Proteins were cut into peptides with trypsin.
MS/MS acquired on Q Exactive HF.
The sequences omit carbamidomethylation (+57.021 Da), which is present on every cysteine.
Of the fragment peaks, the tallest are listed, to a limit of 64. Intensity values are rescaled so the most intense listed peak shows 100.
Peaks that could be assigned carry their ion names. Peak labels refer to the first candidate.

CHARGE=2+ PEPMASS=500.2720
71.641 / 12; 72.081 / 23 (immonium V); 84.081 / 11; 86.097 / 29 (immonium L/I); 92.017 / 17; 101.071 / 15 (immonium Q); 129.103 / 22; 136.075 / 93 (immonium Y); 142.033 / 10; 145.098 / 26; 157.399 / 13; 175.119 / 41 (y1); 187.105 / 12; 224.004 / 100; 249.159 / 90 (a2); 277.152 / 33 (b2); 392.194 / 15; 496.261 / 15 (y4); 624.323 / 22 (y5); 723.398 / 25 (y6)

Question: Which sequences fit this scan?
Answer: YLVQSPHR
Certainty: almost certain, 99%

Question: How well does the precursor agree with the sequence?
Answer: Calculation gives m/z 500.2722, hence an error of -0.3 ppm.